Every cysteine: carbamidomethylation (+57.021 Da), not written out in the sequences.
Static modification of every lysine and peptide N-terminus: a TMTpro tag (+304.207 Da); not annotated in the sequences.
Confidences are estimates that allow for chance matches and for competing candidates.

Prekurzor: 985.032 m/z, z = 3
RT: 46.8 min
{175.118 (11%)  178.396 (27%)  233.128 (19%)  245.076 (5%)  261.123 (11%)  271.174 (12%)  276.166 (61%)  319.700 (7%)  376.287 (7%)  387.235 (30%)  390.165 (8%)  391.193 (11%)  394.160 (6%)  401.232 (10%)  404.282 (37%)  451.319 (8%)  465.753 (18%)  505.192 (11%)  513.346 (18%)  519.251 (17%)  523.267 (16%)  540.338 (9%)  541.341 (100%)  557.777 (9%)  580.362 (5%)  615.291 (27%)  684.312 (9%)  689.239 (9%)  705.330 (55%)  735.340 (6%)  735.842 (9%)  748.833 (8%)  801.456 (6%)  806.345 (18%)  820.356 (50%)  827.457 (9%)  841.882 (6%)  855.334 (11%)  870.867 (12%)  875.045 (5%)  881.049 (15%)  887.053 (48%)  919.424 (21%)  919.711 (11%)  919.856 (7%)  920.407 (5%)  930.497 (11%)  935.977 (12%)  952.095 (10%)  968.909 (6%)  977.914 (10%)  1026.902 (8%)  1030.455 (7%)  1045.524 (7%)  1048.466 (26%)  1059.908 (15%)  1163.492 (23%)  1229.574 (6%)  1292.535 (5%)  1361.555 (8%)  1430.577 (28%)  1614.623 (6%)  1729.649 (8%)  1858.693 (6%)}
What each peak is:
* 175.118 = y1
* 276.166 = y2
* 391.193 = y3
* 519.251 = y4
* 705.330 = y5
* 820.356 = y6
* 919.424 = y7
* 1048.466 = y8
* 1163.492 = y9
* 1292.535 = y10
* 404.282 = b1
* 541.341 = b2
* 271.174 = b2^2
* 319.700 = b3^2
* 801.456 = b4
* 401.232 = b4^2
* 930.497 = b5
* 465.753 = b5^2
* 1045.524 = b6
* 523.267 = b6^2
* 1030.455 = y8-H2O
* 1361.555 = y11-H3PO4
* 557.777 = b7-H3PO4^2
* 1229.574 = b8-H3PO4
* 615.291 = b8-H3PO4^2
* 376.287 = a1
* 513.346 = a2
* 233.128 = int. PY-CO
* 245.076 = int. ED
* 261.123 = int. PY
* 390.165 = int. PYE
* 505.192 = int. PYED
Leading candidate: VHPYEDS[+79.9663]DS[+79.9663]S[+79.9663]EDEVDWQDTR [confident]
Calculated monoisotopic mass: 2952.0738 Da | Bond coverage: 16 of 19 | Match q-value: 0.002 | Protein's organism: Homo sapiens | Order taken from the database: S7-S10

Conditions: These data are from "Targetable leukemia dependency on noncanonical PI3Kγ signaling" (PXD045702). Sample from Homo sapiens. Recorded for this sample: extract: phosphopeptide enrichment (Fe-NTA). Proteolysis: trypsin. Which instrument and fragmentation? Orbitrap Fusion Lumos and HCD.